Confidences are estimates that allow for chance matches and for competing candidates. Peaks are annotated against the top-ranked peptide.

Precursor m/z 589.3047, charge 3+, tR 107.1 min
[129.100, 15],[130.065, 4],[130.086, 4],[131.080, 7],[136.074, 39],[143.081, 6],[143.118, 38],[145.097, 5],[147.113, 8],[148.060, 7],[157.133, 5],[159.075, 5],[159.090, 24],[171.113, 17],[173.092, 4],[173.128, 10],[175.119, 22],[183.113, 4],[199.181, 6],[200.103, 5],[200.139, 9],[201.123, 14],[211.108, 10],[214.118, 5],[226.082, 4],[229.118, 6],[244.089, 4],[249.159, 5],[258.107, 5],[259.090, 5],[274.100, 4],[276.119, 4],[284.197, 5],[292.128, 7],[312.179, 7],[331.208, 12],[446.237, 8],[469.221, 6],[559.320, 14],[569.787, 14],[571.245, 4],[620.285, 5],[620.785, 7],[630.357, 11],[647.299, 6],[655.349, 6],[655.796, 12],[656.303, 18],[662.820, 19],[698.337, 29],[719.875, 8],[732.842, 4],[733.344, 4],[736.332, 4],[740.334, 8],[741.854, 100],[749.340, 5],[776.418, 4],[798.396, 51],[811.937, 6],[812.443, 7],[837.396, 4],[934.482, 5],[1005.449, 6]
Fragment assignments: y1 175.119; y3 469.221; y6 740.334; y9²⁺ 569.787; y11²⁺ 662.820; y12²⁺ 698.337; y13²⁺ 741.854; y14²⁺ 798.396; b2 171.113; b3 284.197; y13-H2O²⁺ 732.842; y13-NH3²⁺ 733.344; a2 143.118; int(SA-CO) 131.080; int(AA) 143.081; int(SA) 159.075; int(IS-CO) 173.128; int(IS-H2O) 183.113; int(IS) 201.123; int(AAD) 258.107; imm Y 136.074
Suggested sequence: GIISAADRLEAAEMYR
Estimated probability: 99%
Formula: C75H124N22O25S | Theoretical neutral mass: 1764.8829 Da | Backbone bonds with an ion: 8 of 15 | Measured neutral mass: 1764.892 Da

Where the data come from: Species in the dataset: Homo sapiens and Mus musculus. The peptides result from digestion with trypsin. Data acquired on Q Exactive.